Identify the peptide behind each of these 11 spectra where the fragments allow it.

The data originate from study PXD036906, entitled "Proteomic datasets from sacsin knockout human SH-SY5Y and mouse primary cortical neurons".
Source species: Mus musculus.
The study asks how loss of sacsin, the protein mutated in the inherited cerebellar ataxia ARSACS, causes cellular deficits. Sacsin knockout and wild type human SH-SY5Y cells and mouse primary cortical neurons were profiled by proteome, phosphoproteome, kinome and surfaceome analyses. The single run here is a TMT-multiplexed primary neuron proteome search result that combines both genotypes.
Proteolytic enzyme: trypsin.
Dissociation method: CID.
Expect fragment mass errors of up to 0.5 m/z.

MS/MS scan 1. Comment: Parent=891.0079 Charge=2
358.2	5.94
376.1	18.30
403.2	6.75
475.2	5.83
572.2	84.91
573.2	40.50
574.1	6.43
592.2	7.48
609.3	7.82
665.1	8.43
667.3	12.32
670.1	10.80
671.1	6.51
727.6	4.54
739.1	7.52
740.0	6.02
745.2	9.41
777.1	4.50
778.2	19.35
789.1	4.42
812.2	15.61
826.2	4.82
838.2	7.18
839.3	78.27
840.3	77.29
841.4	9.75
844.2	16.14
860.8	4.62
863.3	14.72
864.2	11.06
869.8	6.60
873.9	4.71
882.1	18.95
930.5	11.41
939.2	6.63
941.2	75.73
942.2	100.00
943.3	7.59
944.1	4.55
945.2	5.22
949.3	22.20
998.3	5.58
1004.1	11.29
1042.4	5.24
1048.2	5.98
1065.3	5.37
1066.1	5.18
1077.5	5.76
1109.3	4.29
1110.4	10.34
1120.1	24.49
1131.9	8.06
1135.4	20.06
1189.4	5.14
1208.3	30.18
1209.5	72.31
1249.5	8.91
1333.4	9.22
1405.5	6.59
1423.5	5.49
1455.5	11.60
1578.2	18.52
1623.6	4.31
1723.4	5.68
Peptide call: [TMT6plex]-QSFFSDPAVPVK[TMT6plex] via the M+1 peak
Probability: 0.99
Competing matches: none in contention
What each peak is: 376.1 y1, 475.2 y2, 572.2 y3, 839.3 y6, 592.2 b3, 739.1 b4, 826.2 b5, 941.2 b6, 1109.3 b8, 1208.3 b9, 1405.5 y11-NH3, 573.2 y3 M+1

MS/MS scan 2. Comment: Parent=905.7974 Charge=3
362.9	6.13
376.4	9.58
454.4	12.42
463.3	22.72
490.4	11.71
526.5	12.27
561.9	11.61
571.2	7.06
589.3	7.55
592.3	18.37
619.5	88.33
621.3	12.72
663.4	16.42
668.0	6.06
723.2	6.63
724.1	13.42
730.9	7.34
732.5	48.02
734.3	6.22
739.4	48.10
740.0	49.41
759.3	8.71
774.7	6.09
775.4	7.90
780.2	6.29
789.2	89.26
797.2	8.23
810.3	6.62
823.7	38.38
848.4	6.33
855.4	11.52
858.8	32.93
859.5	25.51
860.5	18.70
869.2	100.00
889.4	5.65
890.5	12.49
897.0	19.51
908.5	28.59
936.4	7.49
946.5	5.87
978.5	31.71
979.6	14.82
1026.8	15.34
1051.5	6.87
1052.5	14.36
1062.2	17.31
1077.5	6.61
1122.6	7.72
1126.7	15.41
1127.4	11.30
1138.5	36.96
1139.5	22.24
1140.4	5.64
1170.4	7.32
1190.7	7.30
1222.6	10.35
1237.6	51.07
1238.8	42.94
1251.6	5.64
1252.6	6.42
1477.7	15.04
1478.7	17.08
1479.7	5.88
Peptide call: [TMT6plex]-EVEHVLDADPELC[Carbamidomethyl]APFAESK[TMT6plex] via the M+1 peak
Probability: 0.99
Competing matches: none in contention
What each peak is: 376.4 y1, 463.3 y2, 592.3 y3, 663.4 y4, 810.3 y5, 454.4 y6 2+, 978.5 y7, 1138.5 y8, 1251.6 y9, 1477.7 y11, 739.4 y11 2+, 797.2 y12 2+, 946.5 y15 2+, 362.9 b4 2+, 936.4 b6, 1051.5 b7, 526.5 b7 2+, 1122.6 b8, 561.9 b8 2+, 1237.6 b9, 619.5 b9 2+, 668.0 b10 2+, 732.5 b11 2+, 789.2 b12 2+, 869.2 b13 2+, 1026.8 b16 2+, 1062.2 b17 2+, 1126.7 b18 2+, 889.4 y6-H2O, 908.5 a6, 979.6 y7 M+1, 1139.5 y8 M+1, 1478.7 y11 M+1

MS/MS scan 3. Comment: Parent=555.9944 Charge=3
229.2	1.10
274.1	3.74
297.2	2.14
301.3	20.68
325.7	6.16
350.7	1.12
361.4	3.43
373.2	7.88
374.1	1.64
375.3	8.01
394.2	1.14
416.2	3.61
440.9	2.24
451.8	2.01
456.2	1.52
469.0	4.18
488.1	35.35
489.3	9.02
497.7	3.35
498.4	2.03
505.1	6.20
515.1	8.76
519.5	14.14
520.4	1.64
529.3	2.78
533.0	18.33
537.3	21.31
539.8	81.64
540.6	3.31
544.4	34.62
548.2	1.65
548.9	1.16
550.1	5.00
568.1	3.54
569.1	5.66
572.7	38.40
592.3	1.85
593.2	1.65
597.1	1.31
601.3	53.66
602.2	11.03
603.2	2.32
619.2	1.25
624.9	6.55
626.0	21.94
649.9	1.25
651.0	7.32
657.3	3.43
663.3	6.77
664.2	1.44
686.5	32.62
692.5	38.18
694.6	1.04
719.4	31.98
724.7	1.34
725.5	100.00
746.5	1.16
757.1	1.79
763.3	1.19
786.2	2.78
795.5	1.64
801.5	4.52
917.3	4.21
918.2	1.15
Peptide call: [TMT6plex]-LLHGVMEQLGIAR
Probability: 0.80
Competing matches: none in contention
What each peak is: 416.2 y4, 529.3 y5, 657.3 y6, 537.3 y10 2+, 297.2 b3 2+, 325.7 b4 2+, 375.3 b5 2+, 440.9 b6 2+, 626.0 b9 2+

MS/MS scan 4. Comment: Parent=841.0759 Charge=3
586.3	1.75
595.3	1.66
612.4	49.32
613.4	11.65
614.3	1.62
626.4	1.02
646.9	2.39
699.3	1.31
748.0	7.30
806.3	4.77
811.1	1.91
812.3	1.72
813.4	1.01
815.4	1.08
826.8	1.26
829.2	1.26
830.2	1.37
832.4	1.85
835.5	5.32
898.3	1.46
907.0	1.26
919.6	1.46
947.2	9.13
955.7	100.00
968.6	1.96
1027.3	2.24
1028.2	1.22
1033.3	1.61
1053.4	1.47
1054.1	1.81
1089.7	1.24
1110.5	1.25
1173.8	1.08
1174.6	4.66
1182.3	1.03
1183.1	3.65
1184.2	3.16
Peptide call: [TMT6plex]-NIELIC[Carbamidomethyl]QENEGENDPVLQR + a sodium ion in place of a proton (+21.982 Da) (site open)
Probability: 0.40
Competing matches: none in contention
What each peak is: 612.4 y5, 1027.3 y9, 748.0 b10 2+, 955.7 b14 2+, 947.2 b14-NH3 2+, 613.4 y5 M+1, 1028.2 y9 M+1

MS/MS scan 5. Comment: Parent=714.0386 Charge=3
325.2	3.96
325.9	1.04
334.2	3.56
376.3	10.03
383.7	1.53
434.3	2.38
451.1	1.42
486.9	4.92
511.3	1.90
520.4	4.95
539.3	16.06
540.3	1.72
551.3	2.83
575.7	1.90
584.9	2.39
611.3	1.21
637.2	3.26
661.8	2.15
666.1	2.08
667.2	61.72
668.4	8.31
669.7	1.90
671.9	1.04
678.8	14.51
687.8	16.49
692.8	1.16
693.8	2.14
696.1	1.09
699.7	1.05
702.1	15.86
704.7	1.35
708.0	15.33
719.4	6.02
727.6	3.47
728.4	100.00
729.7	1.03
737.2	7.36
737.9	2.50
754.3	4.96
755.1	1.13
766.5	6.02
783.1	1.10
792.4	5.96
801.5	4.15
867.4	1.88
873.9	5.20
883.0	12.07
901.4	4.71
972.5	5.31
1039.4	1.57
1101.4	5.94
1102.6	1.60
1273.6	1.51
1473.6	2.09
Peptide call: [TMT6plex]-FDYVFAEN[Deamidated]GTVQYK[TMT6plex]
Probability: 0.95
Competing matches: none in contention
What each peak is: 376.3 y1, 539.3 y2, 667.2 y3, 334.2 y3 2+, 766.5 y4, 434.3 y5 2+, 520.4 y7 2+, 584.9 y8 2+, 693.8 y10 2+, 754.3 b4, 901.4 b5, 972.5 b6, 1101.4 b7, 551.3 b7 2+, 1273.6 b9, 687.8 b10 2+, 1473.6 b11, 801.5 b12 2+, 883.0 b13 2+, 678.8 b10-H2O 2+, 728.4 b11-H2O 2+, 792.4 b12-H2O 2+, 708.0 precursor-H2O 3+, 540.3 y2 M+1, 668.4 y3 M+1, 755.1 b4 M+1, 1102.6 b7 M+1

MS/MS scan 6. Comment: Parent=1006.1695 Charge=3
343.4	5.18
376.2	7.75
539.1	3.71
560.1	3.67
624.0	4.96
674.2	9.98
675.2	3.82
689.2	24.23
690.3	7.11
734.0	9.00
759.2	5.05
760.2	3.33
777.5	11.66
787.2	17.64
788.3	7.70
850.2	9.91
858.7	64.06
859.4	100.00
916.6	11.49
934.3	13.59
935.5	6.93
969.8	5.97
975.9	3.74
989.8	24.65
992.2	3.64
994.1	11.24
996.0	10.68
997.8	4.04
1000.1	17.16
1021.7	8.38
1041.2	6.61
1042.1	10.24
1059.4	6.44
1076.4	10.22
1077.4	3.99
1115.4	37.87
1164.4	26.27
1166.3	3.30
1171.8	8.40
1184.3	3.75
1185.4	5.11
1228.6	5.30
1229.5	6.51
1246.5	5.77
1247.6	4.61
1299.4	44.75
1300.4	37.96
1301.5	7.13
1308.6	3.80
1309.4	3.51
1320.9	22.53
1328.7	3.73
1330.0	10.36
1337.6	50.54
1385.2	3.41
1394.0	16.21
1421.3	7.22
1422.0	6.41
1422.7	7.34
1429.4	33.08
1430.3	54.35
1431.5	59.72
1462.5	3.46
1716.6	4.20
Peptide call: [TMT6plex]-IGC[Carbamidomethyl]NIFSYDYSGYGISSGRPSEK[TMT6plex] via the M+1 peak
Probability: 0.99
Competing matches: none in contention
What each peak is: 376.2 y1, 689.2 y4, 1076.4 y8, 1246.5 y10, 734.0 y12 2+, 777.5 y13 2+, 1716.6 y14, 859.4 y14 2+, 916.6 y15 2+, 997.8 y16 2+, 1041.2 y17 2+, 1115.4 y18 2+, 1171.8 y19 2+, 1308.6 y21 2+, 1337.6 y22 2+, 560.1 b3, 674.2 b4, 787.2 b5, 934.3 b6, 1184.3 b8, 1299.4 b9, 1462.5 b10, 1164.4 b19 2+, 1320.9 b22 2+, 1059.4 y8-NH3, 1229.5 y10-NH3, 759.2 a5, 850.2 y14-NH3 2+ or y14-H2O 2+, 1000.1 precursor-H2O 3+, 675.2 b4 M+1, 690.3 y4 M+1, 788.3 b5 M+1, 1077.4 y8 M+1, 1247.6 y10 M+1, 1300.4 b9 M+1

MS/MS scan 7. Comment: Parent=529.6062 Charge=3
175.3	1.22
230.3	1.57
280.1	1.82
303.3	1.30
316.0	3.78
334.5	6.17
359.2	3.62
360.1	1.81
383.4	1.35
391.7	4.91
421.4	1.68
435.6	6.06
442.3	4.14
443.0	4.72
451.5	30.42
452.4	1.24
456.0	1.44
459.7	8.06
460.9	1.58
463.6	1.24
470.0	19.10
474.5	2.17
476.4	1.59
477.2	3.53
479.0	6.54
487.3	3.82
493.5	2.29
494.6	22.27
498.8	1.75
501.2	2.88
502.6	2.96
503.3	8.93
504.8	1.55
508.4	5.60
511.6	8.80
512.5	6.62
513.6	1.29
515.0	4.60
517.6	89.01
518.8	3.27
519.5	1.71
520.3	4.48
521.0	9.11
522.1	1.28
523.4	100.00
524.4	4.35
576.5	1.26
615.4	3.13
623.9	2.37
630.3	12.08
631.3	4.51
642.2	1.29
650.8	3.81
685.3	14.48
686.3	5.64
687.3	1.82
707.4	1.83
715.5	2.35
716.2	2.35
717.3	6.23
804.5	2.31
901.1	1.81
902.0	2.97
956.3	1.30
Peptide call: [TMT6plex]-SPPSSPSSPTEQR via the M+1 peak
Probability: 0.99
Competing matches: none in contention
What each peak is: 630.3 y5, 717.3 y6, 359.2 y6 2+, 804.5 y7, 451.5 y8 2+, 494.6 y9 2+, 511.6 b3, 685.3 b5, 391.7 b6 2+, 470.0 b8-H2O 2+, 523.4 precursor-H2O 3+, 631.3 y5 M+1, 686.3 b5 M+1

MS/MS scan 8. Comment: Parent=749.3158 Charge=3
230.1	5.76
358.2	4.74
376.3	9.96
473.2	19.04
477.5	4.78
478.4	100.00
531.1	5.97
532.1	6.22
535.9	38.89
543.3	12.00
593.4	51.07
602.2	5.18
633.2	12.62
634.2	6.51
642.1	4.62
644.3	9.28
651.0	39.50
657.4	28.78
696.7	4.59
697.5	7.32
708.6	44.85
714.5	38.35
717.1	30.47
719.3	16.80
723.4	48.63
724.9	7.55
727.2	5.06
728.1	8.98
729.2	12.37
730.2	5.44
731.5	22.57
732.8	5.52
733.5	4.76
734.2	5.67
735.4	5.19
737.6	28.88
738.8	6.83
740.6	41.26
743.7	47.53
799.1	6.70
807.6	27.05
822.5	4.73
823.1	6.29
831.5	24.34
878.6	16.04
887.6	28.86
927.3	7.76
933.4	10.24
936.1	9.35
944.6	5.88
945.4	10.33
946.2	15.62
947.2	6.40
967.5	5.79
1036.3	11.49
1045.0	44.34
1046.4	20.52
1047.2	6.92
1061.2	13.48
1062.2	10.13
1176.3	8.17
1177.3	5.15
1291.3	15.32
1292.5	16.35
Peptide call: [TMT6plex]-QDENDDDDDWNPC[Carbamidomethyl]K[TMT6plex] + a sodium ion in place of a proton (+21.982 Da) (site open)
Probability: 0.90
Competing matches: none in contention
What each peak is: 376.3 y1, 633.2 y3, 933.4 y5, 593.4 y7 2+, 651.0 y8 2+, 708.6 y9 2+, 887.6 y12 2+, 944.6 y13 2+, 473.2 b2, 602.2 b3, 946.2 b6, 1061.2 b7, 531.1 b7 2+, 1176.3 b8, 657.4 b9 2+, 807.6 b11 2+, 729.2 y4-H2O, 535.9 y2 or y6 2+, 634.2 y3 M+1, 947.2 b6 M+1, 1062.2 b7 M+1, 1177.3 b8 M+1

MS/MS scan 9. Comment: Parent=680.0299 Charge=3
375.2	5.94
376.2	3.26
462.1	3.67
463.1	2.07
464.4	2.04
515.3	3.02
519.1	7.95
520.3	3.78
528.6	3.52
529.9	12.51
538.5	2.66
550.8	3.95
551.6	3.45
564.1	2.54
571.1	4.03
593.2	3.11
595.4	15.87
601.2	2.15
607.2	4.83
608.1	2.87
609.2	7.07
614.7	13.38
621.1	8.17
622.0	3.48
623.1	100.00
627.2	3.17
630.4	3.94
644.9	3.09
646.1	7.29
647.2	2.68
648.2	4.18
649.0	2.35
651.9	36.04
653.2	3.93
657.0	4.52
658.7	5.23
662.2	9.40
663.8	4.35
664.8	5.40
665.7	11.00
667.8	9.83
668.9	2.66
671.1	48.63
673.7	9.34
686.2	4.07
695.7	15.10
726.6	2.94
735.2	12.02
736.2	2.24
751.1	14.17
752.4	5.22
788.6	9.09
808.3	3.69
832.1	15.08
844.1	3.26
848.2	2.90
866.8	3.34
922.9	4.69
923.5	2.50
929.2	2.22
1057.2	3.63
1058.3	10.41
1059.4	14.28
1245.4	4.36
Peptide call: [TMT6plex]-TESVPFEGLLSEGSSIR via the M+1 peak
Probability: 0.90
Competing matches: none in contention
What each peak is: 375.2 y3, 462.1 y4, 648.2 y6, 735.2 y7, 848.2 y8, 646.1 b4, 595.4 b9 2+, 651.9 b10 2+, 695.7 b11 2+, 788.6 b13 2+, 832.1 b14 2+, 1058.3 b8-H2O, 751.1 b12-H2O 2+ or b12-NH3 2+, 673.7 precursor-H2O 3+, 647.2 b4 M+1, 649.0 y6 M+1, 736.2 y7 M+1

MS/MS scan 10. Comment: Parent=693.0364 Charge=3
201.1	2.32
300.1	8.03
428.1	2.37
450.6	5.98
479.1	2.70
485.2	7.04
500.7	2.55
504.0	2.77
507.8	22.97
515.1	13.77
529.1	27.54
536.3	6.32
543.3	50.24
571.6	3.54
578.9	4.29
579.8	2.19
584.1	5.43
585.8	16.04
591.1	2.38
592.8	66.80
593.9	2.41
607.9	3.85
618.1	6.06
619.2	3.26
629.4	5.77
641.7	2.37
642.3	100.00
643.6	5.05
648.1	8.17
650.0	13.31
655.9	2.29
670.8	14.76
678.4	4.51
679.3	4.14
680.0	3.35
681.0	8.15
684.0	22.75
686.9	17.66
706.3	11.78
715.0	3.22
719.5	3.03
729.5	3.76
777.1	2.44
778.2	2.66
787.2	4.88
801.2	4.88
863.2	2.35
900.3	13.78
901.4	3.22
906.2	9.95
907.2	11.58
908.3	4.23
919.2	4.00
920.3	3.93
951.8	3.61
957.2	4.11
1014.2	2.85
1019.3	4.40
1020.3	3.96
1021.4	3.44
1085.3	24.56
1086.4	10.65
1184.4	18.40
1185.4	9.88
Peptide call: [TMT6plex]-LFQPFGHIEEC[Carbamidomethyl]TVLR via the M+2 peak
Probability: 0.25
Competing matches: none in contention
What each peak is: 648.1 y5, 777.1 y6, 906.2 y7, 1019.3 y8, 681.0 y11 2+, 618.1 b3, 919.2 b6, 650.0 b9 2+, 529.1 b7 2+ or y13 3+, 619.2 b3 M+1

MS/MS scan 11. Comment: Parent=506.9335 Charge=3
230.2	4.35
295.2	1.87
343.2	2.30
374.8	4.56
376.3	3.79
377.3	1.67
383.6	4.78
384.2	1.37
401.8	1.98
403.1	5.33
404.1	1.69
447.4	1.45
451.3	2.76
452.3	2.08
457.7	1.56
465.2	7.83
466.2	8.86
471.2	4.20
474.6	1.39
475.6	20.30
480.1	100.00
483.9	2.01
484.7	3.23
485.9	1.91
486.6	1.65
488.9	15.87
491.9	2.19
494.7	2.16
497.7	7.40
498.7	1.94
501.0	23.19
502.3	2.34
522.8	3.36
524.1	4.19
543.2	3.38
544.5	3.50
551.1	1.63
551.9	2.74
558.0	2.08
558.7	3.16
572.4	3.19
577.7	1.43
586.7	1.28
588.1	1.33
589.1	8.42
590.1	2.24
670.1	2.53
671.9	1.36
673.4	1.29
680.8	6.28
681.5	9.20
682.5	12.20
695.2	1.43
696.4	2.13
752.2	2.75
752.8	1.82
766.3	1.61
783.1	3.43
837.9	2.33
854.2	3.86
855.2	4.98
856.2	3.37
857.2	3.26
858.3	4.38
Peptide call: [TMT6plex]-HLASQYWGGNR via the M+1 peak
Probability: 0.95
Competing matches: none in contention
What each peak is: 403.1 y4, 589.1 y5, 752.2 y6, 480.1 b2, 383.6 b5 2+, 465.2 b6 2+, 475.6 y8-NH3 2+ or y8-H2O 2+, 404.1 y4 M+1, 590.1 y5 M+1